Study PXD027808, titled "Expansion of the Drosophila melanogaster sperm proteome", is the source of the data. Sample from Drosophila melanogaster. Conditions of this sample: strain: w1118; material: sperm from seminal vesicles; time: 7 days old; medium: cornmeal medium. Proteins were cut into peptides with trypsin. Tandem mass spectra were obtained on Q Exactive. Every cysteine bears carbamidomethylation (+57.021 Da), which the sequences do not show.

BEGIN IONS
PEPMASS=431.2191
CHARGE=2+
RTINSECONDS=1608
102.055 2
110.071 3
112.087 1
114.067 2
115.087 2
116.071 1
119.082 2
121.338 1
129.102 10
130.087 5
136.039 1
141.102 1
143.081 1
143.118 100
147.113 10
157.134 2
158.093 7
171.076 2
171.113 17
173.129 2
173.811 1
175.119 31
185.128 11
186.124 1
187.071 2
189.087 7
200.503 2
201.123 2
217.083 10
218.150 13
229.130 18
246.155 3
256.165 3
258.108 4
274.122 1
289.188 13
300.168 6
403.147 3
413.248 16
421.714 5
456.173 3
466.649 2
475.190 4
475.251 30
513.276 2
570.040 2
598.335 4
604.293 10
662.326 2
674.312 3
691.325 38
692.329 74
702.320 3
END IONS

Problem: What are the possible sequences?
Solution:
1. GLSEADAAK, 99%

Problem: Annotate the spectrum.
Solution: {"a2": 143.12, "y7": 691.33, "y5": 475.25, "b2": 171.11, "y3": 289.19, "y2": 218.15, "y6": 604.29, "y1-H2O": 129.10, "internal SE": 217.08, "y1": 147.11, "internal SE-CO": 189.09, "y1-NH3": 130.09, "internal ADA": 258.11, "internal SEAD": 403.15, "y2-NH3": 201.12, "internal AA-CO": 115.09, "imm(E)": 102.06, "internal AD": 187.07, "internal AA": 143.08}